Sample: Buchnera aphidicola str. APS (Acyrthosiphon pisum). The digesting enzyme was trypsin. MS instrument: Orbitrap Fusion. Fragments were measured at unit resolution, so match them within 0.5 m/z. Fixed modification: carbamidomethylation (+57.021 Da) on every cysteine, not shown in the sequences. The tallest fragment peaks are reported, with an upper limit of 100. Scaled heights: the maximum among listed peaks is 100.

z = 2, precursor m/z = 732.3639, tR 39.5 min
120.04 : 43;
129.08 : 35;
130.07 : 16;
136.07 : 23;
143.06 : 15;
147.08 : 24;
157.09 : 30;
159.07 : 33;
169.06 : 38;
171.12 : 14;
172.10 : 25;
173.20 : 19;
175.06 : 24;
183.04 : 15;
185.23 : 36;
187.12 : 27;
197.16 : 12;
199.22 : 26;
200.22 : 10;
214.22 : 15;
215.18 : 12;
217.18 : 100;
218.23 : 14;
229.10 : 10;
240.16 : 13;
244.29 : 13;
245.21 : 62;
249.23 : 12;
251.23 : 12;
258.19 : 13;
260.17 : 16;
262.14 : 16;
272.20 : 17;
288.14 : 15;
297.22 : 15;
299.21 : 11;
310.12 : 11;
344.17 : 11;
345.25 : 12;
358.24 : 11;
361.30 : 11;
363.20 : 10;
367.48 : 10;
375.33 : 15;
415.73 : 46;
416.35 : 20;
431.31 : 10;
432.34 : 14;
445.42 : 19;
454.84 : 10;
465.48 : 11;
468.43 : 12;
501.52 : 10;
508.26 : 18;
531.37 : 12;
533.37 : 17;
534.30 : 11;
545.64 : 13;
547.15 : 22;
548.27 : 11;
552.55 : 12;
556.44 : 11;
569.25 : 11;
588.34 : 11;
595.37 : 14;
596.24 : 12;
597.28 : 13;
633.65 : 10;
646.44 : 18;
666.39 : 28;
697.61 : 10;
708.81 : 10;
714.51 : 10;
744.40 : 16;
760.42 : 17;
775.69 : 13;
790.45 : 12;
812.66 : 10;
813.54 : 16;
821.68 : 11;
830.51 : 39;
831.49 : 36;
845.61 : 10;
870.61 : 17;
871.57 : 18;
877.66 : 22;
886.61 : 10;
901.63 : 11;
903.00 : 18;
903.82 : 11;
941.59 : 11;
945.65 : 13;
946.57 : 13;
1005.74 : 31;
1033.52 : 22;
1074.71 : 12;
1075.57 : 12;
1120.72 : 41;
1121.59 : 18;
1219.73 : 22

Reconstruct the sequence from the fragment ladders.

Since the precursor at m/z 732.3639 has charge 2+, its neutral mass is 1462.713 Da.

Reading from the C-terminal end, the y series starts at water plus a proton (19.018):
y1 147.08: +128.06 = K/Q
y2 262.14: +115.06 = D
y3 375.33: +113.19 = L/I
y5 547.15: +171.82 = maybe A + T, or D + G; order not shown
y6 646.44: +99.29 = V
y7 760.42: +113.98 = N
y8 946.57: +186.15 = W
y9 1033.52: +86.95 = S
y10 1120.72: +87.20 = S
y11 1219.73: +99.01 = V
How far from the last y ion to MH+? 243.99 = maybe D + E, or F + P, or L/I + M, or M(+15.99) + P; order not shown

b series, N-terminal residue first, counted from a proton (1.007):
b2 245.21: +244.20 = maybe D + E, or F + P, or L/I + M, or M(+15.99) + P; order not shown
b3 344.17: +98.96 = V
b4 431.31: +87.14 = S

Putting the steps together: [244.20]VSSWNV[171.82]LD(K/Q). This is not a full sequence. Mass does not tell L from I, so L stands for either.

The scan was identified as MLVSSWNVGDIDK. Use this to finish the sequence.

Gap 244.20 -> ML (244.125)
Gap 171.82 -> GD (172.048)
The whole peptide comes to 1462.713 Da, against 1462.713 measured.

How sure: firm
Identified fragments: y1 147.08, y2 262.14, y3 375.33, y5 547.15, y6 646.44, y7 760.42, y8 946.57, y9 1033.52, y10 1120.72, y11 1219.73, b2 245.21, b3 344.17, b4 431.31, y1-18 129.08, y3-17 358.24, a2 217.18, W immonium 159.07, y5 isotope 548.27, y10 isotope 1121.59